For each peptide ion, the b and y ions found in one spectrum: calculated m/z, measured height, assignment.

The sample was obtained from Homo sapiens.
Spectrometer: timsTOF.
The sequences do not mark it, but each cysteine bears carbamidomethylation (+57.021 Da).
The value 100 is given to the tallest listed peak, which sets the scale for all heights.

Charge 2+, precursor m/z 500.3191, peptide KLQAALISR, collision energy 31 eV
242.1863 ... 17 b2
262.1510 ... 17 y2
370.2449 ... 40 b3
375.2350 ... 19 y3
488.3191 ... 17 y4
559.3562 ... 49 y5
625.4032 ... 32 b6
630.3933 ... 80 y6
758.4519 ... 100 y7
825.5193 ... 13 b8
871.5359 ... 63 y8

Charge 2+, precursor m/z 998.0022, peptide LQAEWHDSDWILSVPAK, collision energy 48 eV
242.1499 ... 80 b2
315.2027 ... 96 y3
414.2711 ... 59 y4
442.2296 ... 64 b4
501.3031 ... 81 y5
614.3872 ... 58 y6
628.3090 ... 60 b5
727.4713 ... 41 y7
765.3679 ... 20 b6
880.3948 ... 74 b7
913.5505 ... 56 y8
967.4268 ... 100 b8
1028.5775 ... 61 y9
1082.4537 ... 32 b9
1115.6095 ... 26 y10
1268.5331 ... 81 b10
1367.6954 ... 10 y12

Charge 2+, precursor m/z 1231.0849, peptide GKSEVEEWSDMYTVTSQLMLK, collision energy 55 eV
501.2667 ... 35 b5
759.3519 ... 100 b7
820.4597 ... 12 y7
945.4312 ... 15 b8
1020.5758 ... 46 y9
1183.6392 ... 53 y10

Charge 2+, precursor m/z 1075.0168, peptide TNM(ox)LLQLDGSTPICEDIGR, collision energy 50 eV
476.2173 ... 27 b4
589.2940 ... 25 y5
589.3014 ... 69 b5
959.4615 ... 67 y8
1060.5092 ... 30 y9
1204.5626 ... 100 y11
1319.5896 ... 53 y12
1400.7090 ... 39 b13
1673.8163 ... 33 y15

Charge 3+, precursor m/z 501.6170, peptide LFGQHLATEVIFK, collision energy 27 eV
261.1598 ... 53 b2
499.2587 ... 34 b9²⁺
529.3057 ... 25 y9²⁺
583.2987 ... 24 b5
621.8457 ... 27 y11²⁺
635.3763 ... 23 y5
695.3799 ... 60 y12²⁺
696.3828 ... 100 b6
736.4240 ... 27 y6
807.4611 ... 25 y7
920.5452 ... 41 y8
1057.6040 ... 29 y9
1096.5786 ... 42 b10

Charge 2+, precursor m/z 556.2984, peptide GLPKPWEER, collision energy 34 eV
304.1616 ... 10 y2
433.2041 ... 23 y3
619.2834 ... 17 y4
716.3362 ... 100 y5
844.4312 ... 12 y6
941.4839 ... 17 y7

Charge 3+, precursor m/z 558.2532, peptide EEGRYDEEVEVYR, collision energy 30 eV
338.1823 ... 19 y2
437.2507 ... 81 y3
504.6989 ... 36 b8²⁺
566.2933 ... 100 y4
665.3617 ... 29 y5
707.8335 ... 44 y11²⁺
750.3053 ... 31 b6
772.3548 ... 40 y12²⁺
794.4043 ... 46 y6
879.3479 ... 28 b7
923.4469 ... 6 y7
1008.3905 ... 33 b8
1038.4739 ... 30 y8
1236.5015 ... 21 b10

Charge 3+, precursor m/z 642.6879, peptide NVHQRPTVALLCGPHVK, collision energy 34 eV
269.1608 ... 77 y5²⁺
318.1722 ... 38 b5²⁺
349.1761 ... 53 y6²⁺
351.1775 ... 35 b3
383.2401 ... 39 y3
405.7182 ... 80 y7²⁺
417.2225 ... 74 b7²⁺
466.7567 ... 55 b8²⁺
479.2361 ... 28 b4
480.2929 ... 35 y4
502.2752 ... 48 b9²⁺
537.3143 ... 33 y5
558.8173 ... 47 b10²⁺
615.3593 ... 92 b11²⁺
635.3372 ... 42 b5
695.3746 ... 38 b12²⁺
697.3450 ... 89 y6
788.4431 ... 89 y14²⁺
810.4291 ... 35 y7
833.4377 ... 29 b7
840.9412 ... 40 b15²⁺
856.9725 ... 100 y15²⁺
923.5131 ... 25 y8
932.5061 ... 28 b8
994.5502 ... 66 y9
1003.5432 ... 39 b9
1116.6272 ... 33 b10

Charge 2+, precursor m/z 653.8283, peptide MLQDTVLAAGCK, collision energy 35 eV
364.1649 ... 100 y3
435.2020 ... 47 y4
506.2391 ... 35 y5
619.3232 ... 24 y6
718.3916 ... 19 y7
819.4393 ... 47 y8
934.4662 ... 36 y9
943.4918 ... 4 b9
1062.5248 ... 9 y10